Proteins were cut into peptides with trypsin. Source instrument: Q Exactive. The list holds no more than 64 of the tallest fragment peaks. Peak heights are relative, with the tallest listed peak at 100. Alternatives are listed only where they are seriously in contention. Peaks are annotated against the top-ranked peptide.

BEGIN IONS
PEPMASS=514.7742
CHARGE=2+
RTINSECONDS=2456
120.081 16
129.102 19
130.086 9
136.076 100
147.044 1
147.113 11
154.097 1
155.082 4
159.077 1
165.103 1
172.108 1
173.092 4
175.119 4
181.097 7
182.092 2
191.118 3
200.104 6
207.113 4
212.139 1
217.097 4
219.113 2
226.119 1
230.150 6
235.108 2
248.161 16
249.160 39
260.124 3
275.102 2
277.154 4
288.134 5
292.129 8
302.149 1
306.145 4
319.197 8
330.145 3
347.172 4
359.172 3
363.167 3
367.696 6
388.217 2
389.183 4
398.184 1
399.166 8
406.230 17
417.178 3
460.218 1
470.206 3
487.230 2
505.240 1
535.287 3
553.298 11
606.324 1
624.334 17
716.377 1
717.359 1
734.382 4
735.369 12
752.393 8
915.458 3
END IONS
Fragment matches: 136.076 [Imm-Y], 249.160 [a2], 129.102 [y1-H2O], 406.230 [y4], 624.334 [y6], 248.161 [y2], 120.081 [Imm-F], 735.369 [y7-NH3], 147.113 [y1], 553.298 [y5], 130.086 [y1-NH3], 292.129 [internal YQ], 319.197 [y3], 752.393 [y7], 367.696 [y7-H2O++], 200.104 [internal QA], 230.150 [y2-H2O], 288.134 [internal AFS-H2O], 306.145 [internal AFS], 207.113 [internal FS-CO], 173.092 [internal AT], 734.382 [y7-H2O], 277.154 [b2], 347.172 [internal QAF], 217.097 [internal FS-H2O], 155.082 [internal AT-H2O], 915.458 [y8], 260.124 [internal SAT], 363.167 [internal YQA], 191.118 [internal AF-CO], 535.287 [y5-H2O], 388.217 [y4-H2O], 219.113 [internal AF], 235.108 [internal FS], 172.108 [internal QA-CO], 159.077 [internal SA], 606.324 [y6-H2O]
Proposed sequence: LYQAFSATK
Probability: 0.99
Molecular formula: C48H73N11O14; Precursor mass error: +0.0 ppm; Bonds covered: 8 of 8; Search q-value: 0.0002; Measured neutral mass: 1027.534 Da; Order taken from the database: none